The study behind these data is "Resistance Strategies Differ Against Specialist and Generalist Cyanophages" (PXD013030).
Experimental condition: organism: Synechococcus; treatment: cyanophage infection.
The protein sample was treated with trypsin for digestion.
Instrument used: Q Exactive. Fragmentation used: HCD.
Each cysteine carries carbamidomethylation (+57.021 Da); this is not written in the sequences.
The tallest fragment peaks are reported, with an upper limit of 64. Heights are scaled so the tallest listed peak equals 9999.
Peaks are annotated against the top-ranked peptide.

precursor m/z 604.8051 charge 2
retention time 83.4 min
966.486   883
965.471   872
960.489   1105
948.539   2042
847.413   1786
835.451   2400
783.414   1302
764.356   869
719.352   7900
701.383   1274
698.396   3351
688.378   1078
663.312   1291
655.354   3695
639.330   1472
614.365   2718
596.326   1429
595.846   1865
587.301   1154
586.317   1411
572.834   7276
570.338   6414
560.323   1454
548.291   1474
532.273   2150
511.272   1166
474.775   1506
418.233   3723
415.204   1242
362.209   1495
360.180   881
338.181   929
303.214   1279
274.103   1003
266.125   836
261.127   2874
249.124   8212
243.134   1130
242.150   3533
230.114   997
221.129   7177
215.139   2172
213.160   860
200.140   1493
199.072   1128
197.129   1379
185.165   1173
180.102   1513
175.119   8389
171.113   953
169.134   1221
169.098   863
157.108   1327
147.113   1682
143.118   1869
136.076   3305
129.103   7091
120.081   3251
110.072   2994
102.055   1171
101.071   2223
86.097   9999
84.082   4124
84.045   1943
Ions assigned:
y1 +R: 175.119
y6: 719.352
y6(2+): 360.180
y7 +Q: 847.413
y8 +I: 960.489
b2 +TF: 249.124
b3 +I: 362.209
y1-H2O: 157.108
y6-CH4SO: 655.354
y7-CH4SO: 783.414
y7-H2O(2+): 415.204
a2: 221.129
Imm-Q-NH3: 84.045
Imm-L/I: 86.097
Imm-Q: 101.071
Imm-F: 120.081
What it could be:
* TFIQPTQAM(ox)R [90%]
Mods: oxidation on M9; Calculated mass: 1207.6019 Da; Explained intensity: 39%; Backbone bonds with an ion: 4 of 9; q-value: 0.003; Neutral mass: 1207.596 Da; Order taken from the database: T1-F2, P5-M9